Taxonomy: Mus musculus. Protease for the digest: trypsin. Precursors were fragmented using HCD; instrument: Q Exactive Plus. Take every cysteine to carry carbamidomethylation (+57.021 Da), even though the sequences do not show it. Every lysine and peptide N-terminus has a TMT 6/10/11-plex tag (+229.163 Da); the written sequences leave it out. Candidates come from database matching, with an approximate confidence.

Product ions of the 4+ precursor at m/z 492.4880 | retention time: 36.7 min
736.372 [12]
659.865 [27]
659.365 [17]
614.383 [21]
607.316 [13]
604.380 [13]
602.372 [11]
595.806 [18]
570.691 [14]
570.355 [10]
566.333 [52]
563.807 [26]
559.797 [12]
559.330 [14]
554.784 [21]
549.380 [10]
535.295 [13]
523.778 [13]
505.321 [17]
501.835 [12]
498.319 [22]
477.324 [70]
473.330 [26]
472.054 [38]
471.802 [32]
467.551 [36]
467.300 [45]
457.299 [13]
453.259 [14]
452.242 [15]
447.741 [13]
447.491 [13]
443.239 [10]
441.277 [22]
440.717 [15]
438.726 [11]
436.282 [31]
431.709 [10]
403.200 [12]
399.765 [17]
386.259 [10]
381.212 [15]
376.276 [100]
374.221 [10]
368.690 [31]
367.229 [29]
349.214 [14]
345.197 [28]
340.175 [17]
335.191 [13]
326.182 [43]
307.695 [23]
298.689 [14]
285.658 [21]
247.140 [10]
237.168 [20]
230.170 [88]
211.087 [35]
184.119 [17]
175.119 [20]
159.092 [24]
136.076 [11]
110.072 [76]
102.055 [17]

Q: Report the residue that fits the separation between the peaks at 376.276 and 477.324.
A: The two peaks differ by 101.048; this matches threonine (T), residue mass 101.048.

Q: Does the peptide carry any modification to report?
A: Yes; phosphorylation on S3 and oxidation on M10.

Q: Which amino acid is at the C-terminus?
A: Lysine [K].

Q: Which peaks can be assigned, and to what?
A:
376.276,y1 +K
477.324,y2 +T
614.383,y3 +H
307.695,y3++
381.212,y4++ +M(+15.99)
438.726,y5++ +D
523.778,y7++ +GL
595.806,y9++ +GS
367.229,b1 +H
184.119,b1++
298.689,y3-H2O++
349.214,y4-CH4SO++
563.807,y9-CH4SO++
247.140,b3-H3PO4++
736.372,b5-H3PO4
368.690,b5-H3PO4++
440.717,b7-H3PO4++
110.072,immonium H
159.092,immonium W
230.170,tag ion

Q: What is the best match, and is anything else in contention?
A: HGS(+79.97)WGSGLDM(+15.99)HTK
Match confidence: 99%
Other contenders: none

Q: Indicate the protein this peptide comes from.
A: Betaine--homocysteine S-methyltransferase 1 (Bhmt, O35490), residues 328 to 340.

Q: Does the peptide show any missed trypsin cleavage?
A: None present.

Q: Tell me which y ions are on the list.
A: y1, y2, y3, y4, y5, y7 and y9.